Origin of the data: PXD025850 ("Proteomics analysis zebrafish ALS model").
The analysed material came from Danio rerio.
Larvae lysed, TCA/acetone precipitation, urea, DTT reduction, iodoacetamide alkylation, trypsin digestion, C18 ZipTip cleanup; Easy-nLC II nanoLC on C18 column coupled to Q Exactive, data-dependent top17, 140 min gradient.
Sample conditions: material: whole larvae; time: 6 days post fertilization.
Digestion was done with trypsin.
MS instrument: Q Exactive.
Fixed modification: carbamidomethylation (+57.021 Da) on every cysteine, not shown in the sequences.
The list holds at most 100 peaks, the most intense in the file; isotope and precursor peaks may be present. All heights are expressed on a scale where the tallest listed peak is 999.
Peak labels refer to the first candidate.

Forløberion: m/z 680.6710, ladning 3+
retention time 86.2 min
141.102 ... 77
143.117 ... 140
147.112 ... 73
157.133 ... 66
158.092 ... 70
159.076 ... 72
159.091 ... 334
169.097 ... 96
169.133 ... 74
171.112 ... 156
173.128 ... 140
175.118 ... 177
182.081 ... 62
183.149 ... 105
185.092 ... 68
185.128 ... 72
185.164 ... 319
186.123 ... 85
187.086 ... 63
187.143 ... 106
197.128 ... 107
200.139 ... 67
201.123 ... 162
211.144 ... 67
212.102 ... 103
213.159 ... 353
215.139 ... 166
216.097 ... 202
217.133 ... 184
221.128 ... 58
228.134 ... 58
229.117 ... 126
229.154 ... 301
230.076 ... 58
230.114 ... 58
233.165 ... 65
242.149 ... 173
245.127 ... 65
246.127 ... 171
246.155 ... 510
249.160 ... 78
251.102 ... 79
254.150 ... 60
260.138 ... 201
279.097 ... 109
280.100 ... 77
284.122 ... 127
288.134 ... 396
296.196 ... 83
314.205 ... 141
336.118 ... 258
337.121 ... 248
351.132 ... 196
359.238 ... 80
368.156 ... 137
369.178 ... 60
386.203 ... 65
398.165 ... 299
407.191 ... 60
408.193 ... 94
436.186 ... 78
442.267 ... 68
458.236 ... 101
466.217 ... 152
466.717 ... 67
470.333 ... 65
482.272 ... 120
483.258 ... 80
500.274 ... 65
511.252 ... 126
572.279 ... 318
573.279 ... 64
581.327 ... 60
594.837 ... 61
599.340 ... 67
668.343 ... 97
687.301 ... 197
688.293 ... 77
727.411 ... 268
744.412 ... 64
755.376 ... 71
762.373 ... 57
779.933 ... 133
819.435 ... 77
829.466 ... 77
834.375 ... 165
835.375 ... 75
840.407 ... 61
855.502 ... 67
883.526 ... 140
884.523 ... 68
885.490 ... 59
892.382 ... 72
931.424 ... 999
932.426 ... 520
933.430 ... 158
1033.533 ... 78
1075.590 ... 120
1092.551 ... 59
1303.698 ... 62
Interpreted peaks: 931.424: y8; 932.426: y8 isotope; 246.155: y2; 213.159: b2; 185.164: a2; 572.279: y5; 398.165: PADN internal; 687.301: y6; 175.118: y1; 834.375: y7; 933.430: y8 2nd isotope; 466.217: y8^2; 284.122: PAD internal; 511.252: PADNI internal; 458.236: y4; 835.375: y7 isotope; 158.092: y1-NH3; 466.717: y8^2 isotope; 599.340: b6; 573.279: y5 isotope; 581.327: b6-H2O; 1092.551: b11-NH3
Sequences that fit:
1. LVVEGTPADNIPFDNPDAR (very strong, 99%)
Mods: none
Calculated monoisotopic mass: 2038.9960 Da
Precursor mass error: -2.4 ppm
Protein's organism: Danio rerio
Neutral mass: 2038.991 Da